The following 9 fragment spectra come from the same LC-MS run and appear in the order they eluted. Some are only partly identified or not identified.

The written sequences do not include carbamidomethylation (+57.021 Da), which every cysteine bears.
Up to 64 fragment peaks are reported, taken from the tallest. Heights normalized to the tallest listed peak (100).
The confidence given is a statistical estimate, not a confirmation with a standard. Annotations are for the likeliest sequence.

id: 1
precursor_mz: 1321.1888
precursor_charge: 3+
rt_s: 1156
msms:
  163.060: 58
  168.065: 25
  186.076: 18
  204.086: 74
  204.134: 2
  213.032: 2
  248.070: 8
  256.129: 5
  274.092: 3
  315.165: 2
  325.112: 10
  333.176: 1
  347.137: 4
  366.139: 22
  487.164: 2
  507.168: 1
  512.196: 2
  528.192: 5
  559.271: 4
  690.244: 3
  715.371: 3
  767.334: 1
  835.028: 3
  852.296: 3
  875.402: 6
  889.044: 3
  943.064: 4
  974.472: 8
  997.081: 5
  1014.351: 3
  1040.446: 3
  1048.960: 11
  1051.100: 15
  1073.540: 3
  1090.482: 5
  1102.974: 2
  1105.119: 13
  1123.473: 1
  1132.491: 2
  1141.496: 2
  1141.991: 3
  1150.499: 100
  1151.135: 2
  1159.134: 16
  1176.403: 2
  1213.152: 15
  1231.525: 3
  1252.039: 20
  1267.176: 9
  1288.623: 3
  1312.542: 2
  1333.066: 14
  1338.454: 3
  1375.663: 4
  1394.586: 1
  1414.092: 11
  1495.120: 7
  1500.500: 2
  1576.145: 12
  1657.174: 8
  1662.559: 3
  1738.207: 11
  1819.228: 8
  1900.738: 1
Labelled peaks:
204.134  y2 +GK
333.176  y3 +E
559.271  y5 +PE
715.371  y6 +R
875.402  y7 +C
974.472  y8 +V
1073.540  y9 +V
1288.623  y11 +SQ
1375.663  y12 +S
248.070  b2 +SC
347.137  b3 +V
507.168  b4 +C
315.165  y3-H2O
168.065  HexNAc-2H2O
186.076  HexNAc-H2O
204.086  HexNAc
366.139  HexHexNAc
528.192  Hex2HexNAc
767.334  Y1^3
835.028  Y2^3
889.044  Y3^3
943.064  Y4^3
997.081  Y5^3
1048.960  Y0^2
1150.499  Y1^2
1252.039  Y2^2
1333.066  Y3^2
1414.092  Y4^2
1495.120  Y5^2
Likeliest peptide: SCVCTNSSQVVCRPEEGK with an N-glycan of about 1865 Da, composition not settled
Confidence: probable

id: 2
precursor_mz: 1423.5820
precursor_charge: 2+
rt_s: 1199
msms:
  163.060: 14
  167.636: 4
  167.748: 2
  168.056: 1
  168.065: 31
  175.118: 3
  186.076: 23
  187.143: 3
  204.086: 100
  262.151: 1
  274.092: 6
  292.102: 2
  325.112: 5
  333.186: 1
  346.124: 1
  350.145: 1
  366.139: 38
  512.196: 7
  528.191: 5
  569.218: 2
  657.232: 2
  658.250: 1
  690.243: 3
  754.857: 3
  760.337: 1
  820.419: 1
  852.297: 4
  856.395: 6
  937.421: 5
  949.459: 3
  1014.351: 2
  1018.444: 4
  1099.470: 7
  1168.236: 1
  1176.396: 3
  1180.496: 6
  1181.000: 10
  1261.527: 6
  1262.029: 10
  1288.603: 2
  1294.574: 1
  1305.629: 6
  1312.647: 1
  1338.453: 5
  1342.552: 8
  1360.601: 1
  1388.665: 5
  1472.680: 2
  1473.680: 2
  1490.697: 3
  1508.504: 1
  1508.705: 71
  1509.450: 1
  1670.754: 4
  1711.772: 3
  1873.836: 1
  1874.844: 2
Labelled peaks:
175.118  y1 +R
262.151  y2 +S
333.186  y3 +A
760.337  b7
187.143  a2
168.065  HexNAc-2H2O
186.076  HexNAc-H2O
204.086  HexNAc
366.139  HexHexNAc
528.191  Hex2HexNAc
754.857  Y1^2
856.395  Y2^2
937.421  Y3^2
1018.444  Y4^2
1099.470  Y5^2
1305.629  Y0
1508.705  Y1
1711.772  Y2
1873.836  Y3
346.124  int. TED
1874.844  Y3 M+1
Likeliest peptide: TLTEDEAVNASR with an N-glycan of about 1541 Da, composition not settled
Confidence: probable

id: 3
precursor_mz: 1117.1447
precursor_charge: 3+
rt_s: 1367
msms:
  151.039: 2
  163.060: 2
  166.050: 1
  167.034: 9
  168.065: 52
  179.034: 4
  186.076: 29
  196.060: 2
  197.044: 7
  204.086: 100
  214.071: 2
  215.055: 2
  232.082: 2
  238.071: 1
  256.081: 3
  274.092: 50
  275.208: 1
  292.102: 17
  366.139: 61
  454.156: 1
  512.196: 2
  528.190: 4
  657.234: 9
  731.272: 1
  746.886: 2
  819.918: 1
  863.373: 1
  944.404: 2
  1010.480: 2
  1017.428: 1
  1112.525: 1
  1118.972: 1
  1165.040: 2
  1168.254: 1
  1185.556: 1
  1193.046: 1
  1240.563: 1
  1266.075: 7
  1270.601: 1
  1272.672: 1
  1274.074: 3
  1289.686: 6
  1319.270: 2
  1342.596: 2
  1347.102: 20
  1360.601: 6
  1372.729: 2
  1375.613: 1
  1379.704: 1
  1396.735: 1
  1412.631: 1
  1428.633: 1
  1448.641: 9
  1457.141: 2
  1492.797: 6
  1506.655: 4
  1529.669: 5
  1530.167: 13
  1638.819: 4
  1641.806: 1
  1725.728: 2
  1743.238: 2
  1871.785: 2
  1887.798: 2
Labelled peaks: none made
Likeliest peptide: not identified

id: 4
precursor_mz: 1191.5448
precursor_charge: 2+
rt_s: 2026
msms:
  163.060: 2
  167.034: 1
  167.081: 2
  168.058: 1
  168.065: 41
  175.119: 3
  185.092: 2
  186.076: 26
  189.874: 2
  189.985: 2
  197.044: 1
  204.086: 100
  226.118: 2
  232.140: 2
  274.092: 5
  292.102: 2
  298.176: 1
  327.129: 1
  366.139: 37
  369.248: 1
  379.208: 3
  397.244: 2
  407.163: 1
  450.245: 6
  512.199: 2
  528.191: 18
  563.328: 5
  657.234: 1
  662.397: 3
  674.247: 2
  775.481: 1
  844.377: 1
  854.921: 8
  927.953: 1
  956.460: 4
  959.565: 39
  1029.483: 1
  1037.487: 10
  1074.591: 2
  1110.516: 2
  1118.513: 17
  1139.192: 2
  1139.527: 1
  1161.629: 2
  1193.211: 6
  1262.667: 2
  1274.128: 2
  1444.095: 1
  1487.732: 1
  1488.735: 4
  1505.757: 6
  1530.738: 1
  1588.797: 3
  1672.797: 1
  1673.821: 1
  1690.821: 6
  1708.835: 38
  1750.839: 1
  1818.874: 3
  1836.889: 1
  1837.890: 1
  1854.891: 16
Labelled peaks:
175.119  y1 +R
232.140  y2 +G
379.208  y3 +F
450.245  y4 +A
563.328  y5 +I
662.397  y6 +V
775.481  y7 +L
959.565  y9 +PS
1074.591  y10 +D
1161.629  y11 +S
1262.667  y12 +T
327.129  b3-H2O
168.065  HexNAc-2H2O
186.076  HexNAc-H2O
204.086  HexNAc
366.139  HexHexNAc
512.199  HexHexNAcFuc
528.191  Hex2HexNAc
854.921  Y1^2
927.953  Y1+Fuc^2
956.460  Y2^2
1029.483  Y2+Fuc^2
1037.487  Y3^2
1118.513  Y4^2
1505.757  Y0
1708.835  Y1
1854.891  Y1+Fuc
167.081  int. PS-H2O
185.092  int. PS
298.176  int. PSL
397.244  int. PSLV
Likeliest peptide: ENTSDPSLVIAFGR with an N-glycan of about 876 Da, composition not settled
Confidence: probable

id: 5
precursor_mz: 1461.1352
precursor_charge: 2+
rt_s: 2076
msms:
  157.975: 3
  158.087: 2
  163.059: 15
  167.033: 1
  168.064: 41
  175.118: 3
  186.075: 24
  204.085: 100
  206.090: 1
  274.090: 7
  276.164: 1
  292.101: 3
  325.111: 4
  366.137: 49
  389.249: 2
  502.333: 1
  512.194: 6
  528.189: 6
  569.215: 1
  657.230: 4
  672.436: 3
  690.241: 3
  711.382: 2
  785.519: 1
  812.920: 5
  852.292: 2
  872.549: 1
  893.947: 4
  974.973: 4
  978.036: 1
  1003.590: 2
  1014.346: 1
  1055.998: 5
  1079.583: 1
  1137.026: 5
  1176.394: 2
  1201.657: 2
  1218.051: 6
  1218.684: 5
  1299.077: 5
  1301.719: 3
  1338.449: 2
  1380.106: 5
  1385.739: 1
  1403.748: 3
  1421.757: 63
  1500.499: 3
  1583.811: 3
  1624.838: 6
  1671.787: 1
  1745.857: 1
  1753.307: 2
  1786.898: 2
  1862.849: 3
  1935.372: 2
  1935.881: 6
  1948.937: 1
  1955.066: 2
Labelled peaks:
175.118  y1 +R
276.164  y2 +T
389.249  y3 +L
502.333  y4 +I
672.436  y6 +GL
785.519  y7 +L
872.549  y8 +S
1003.590  y9 +M
168.064  HexNAc-2H2O
186.075  HexNAc-H2O
204.085  HexNAc
366.137  HexHexNAc
528.189  Hex2HexNAc
711.382  Y1^2
812.920  Y2^2
893.947  Y3^2
974.973  Y4^2
1055.998  Y5^2
1218.684  Y0
1421.757  Y1
1624.838  Y2
1786.898  Y3
1948.937  Y4
Likeliest peptide: TNMSLGLILTR carrying about 1703 Da of N-glycan of unsettled composition
Confidence: probable

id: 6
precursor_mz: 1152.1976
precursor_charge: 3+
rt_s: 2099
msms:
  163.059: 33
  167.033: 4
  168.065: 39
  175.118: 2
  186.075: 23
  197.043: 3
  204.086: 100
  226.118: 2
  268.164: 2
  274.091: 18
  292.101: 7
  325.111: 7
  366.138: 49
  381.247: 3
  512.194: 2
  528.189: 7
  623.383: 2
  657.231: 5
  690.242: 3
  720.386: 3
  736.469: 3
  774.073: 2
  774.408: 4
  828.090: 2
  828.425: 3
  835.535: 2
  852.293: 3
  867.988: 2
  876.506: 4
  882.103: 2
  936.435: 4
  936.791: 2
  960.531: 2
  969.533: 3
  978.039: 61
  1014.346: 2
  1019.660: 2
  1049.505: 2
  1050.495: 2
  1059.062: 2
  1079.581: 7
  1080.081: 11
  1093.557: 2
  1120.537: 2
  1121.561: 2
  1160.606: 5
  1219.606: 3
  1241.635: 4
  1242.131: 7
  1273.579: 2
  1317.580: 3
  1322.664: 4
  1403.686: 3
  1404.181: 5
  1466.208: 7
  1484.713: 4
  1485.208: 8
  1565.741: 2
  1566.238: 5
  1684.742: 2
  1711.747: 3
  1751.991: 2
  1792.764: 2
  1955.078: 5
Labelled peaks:
623.383  b6
736.469  b7 +I
835.535  b8 +V
1019.660  b10 +AL
828.425  y8-H2O
226.118  b2-NH3
168.065  HexNAc-2H2O
186.075  HexNAc-H2O
204.086  HexNAc
366.138  HexHexNAc
528.189  Hex2HexNAc
774.073  Y3^3
828.090  Y4^3
876.506  Y0^2
882.103  Y5^3
978.039  Y1^2
1079.581  Y2^2
1160.606  Y3^2
1241.635  Y4^2
1322.664  Y5^2
1751.991  Y0
1955.078  Y1
268.164  int. PLG
381.247  int. PLGL
774.408  Y3^3 M+1
1080.081  Y2^2 M+1
1242.131  Y4^2 M+1
Likeliest peptide: KNPLGLIVALGENNTAK with an N-glycan of about 1703 Da, composition not settled
Confidence: probable

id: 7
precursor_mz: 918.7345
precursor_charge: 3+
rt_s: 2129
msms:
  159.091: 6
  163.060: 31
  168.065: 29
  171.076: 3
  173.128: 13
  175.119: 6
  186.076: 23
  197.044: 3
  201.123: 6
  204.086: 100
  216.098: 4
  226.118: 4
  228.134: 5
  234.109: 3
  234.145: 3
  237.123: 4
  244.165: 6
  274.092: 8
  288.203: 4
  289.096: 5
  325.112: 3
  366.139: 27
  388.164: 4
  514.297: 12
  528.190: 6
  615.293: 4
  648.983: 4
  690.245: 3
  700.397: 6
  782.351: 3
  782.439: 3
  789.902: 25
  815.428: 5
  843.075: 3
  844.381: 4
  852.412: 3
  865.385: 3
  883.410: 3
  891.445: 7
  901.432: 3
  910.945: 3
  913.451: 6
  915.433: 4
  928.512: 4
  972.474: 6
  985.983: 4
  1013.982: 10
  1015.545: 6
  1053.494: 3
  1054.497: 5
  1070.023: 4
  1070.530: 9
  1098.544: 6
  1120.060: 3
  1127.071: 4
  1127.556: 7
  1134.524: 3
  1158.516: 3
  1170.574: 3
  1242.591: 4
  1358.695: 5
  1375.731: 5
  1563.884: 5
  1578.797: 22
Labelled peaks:
175.119  y1 +R
288.203  y2 +L
514.297  y4 +PE
700.397  y6 +SV
815.428  y7 +D
928.512  y8 +L
1015.545  y9 +S
168.065  HexNAc-2H2O
186.076  HexNAc-H2O
204.086  HexNAc
366.139  HexHexNAc
528.190  Hex2HexNAc
789.902  Y1^2
891.445  Y2^2
972.474  Y3^2
1053.494  Y4^2
1134.524  Y5^2
1375.731  Y0
1578.797  Y1
173.128  int. SL-CO
201.123  int. SL
Likeliest peptide: FNVSLDSVPELR carrying about 1378 Da of N-glycan of unsettled composition
Confidence: probable

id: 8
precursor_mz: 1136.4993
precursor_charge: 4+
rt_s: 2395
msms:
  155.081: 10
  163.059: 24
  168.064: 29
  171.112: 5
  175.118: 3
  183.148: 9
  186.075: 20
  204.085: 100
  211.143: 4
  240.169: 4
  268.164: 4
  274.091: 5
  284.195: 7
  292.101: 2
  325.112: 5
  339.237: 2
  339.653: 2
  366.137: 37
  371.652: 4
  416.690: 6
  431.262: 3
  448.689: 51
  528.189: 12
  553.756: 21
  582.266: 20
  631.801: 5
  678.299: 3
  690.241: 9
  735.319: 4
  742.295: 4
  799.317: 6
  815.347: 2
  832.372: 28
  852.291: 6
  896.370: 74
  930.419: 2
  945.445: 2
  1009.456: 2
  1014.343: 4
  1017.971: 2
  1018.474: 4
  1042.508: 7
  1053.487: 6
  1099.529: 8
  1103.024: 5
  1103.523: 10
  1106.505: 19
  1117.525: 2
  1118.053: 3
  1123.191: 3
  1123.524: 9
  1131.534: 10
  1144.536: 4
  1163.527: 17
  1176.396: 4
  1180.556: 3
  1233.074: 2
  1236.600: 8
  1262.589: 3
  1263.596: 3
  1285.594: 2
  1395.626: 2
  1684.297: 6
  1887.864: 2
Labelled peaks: none made
Likeliest peptide: not identified

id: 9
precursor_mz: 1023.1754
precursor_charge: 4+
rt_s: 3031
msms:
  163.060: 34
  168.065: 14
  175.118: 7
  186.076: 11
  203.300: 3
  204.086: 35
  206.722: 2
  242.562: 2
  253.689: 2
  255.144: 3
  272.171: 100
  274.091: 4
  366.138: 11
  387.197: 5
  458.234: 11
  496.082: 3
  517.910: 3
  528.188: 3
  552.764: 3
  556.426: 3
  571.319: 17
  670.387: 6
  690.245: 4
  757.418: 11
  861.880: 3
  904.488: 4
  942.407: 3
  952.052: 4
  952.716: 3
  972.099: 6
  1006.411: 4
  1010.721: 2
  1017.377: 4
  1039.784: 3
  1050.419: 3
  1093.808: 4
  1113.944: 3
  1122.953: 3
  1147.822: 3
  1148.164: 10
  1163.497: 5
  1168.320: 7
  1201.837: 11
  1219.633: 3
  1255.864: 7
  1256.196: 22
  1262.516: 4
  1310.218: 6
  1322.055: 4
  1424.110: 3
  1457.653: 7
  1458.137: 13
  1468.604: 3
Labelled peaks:
175.118  y1 +R
272.171  y2 +P
387.197  y3 +D
458.234  y4 +A
571.319  y5 +I
670.387  y6 +V
757.418  y7 +S
904.488  y8 +F
255.144  y2-NH3
942.407  b8-H2O
168.065  HexNAc-2H2O
186.076  HexNAc-H2O
204.086  HexNAc
366.138  HexHexNAc
528.188  Hex2HexNAc
972.099  Y1^3
1039.784  Y2^3
1093.808  Y3^3
1147.822  Y4^3
1201.837  Y5^3
1457.653  Y1^2
1148.164  Y4^3 M+1
Likeliest peptide: HNN[Glycan:HexNAc2Hex6]DTQHIWESDSNEFSVIADPR
Confidence: probable

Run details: Enzymatic digestion was performed using trypsin. For these spectra the fragmentation method was HCD.